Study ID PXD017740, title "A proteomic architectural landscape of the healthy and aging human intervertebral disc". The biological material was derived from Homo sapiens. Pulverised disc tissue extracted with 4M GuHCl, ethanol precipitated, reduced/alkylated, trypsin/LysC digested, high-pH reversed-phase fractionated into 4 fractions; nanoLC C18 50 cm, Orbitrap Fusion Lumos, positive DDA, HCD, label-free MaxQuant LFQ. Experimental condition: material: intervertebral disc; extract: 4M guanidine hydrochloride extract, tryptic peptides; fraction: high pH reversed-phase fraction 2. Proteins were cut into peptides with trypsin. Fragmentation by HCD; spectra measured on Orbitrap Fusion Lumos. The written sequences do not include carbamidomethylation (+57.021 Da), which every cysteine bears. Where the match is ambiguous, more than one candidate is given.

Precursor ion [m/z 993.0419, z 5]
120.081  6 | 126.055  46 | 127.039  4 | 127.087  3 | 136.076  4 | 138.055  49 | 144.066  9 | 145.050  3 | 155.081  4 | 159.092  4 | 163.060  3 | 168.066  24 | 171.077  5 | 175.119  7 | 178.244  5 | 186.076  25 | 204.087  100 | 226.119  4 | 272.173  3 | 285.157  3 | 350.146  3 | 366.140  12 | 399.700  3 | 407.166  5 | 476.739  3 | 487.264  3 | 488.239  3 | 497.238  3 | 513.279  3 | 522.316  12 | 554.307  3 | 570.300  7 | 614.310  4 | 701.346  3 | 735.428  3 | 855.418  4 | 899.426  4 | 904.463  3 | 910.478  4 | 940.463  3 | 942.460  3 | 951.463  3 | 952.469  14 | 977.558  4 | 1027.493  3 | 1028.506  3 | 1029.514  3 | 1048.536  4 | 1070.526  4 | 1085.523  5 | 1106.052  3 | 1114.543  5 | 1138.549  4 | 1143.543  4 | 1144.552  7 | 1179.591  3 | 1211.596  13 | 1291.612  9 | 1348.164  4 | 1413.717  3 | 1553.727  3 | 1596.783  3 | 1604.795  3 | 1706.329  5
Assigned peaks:
m/z 120.081: F immonium
m/z 138.055: HexNAc fragment
m/z 144.066: HexNAc fragment
m/z 168.066: HexNAc-2H2O
m/z 175.119: y1
m/z 186.076: HexNAc-H2O
m/z 204.087: HexNAc
m/z 285.157: b3
m/z 366.140: HexHexNAc
m/z 497.238: b5-NH3
m/z 522.316: y4
m/z 735.428: y6
m/z 942.460: y16^2
m/z 977.558: y8
m/z 1048.536: y18^2
m/z 1106.052: y19^2
m/z 1211.596: y21^2
m/z 1291.612: y22^2
m/z 1348.164: y23^2
m/z 1413.717: y12
m/z 1604.795: Y0^2
m/z 1706.329: Y1^2
Top hit: INGTQICPNDLVAFHDFSSDLENVPHLR with an N-glycan of about 1753 Da, composition not settled [90%]
Neutral mass: 4960.173 Da